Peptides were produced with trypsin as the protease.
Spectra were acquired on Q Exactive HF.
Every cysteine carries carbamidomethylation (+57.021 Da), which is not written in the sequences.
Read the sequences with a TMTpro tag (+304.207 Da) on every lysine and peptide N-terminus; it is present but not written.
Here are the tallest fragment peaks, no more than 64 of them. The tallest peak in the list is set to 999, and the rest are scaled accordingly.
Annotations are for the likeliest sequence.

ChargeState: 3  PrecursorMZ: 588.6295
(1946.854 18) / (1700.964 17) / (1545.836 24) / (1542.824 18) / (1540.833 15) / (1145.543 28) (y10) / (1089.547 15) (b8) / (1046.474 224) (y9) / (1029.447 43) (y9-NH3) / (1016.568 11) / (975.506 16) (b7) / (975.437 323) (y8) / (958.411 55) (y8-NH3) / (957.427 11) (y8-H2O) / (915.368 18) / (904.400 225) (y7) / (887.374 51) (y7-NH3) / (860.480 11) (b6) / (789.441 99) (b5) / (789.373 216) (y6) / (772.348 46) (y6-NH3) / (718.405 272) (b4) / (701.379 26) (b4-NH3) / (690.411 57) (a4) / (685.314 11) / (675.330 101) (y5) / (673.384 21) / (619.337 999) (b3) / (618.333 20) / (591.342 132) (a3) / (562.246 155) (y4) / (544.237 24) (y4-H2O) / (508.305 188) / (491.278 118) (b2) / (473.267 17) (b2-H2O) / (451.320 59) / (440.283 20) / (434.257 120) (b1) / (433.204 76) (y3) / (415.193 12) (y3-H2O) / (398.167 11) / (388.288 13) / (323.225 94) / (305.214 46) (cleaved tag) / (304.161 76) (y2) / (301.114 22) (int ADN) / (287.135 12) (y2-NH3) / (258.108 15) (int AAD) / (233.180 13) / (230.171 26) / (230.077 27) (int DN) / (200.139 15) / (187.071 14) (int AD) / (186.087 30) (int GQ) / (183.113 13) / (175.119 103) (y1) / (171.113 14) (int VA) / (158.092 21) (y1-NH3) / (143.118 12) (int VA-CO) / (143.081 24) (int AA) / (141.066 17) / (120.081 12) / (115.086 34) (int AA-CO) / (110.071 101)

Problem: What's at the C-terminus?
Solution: Arginine, R.

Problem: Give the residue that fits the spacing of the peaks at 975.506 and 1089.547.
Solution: The spacing comes out at 114.041. That corresponds to asparagine (N), residue mass 114.043.

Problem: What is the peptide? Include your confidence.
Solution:
1. EGQVAADNLEEER (prob. 0.99)

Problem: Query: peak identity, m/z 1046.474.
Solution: m/z 1046.474 is y9: the last 9 residues (AADNLEEER), charge 1+.

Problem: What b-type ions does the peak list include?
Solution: b1, b2, b3, b4, b5, b6, b7 and b8.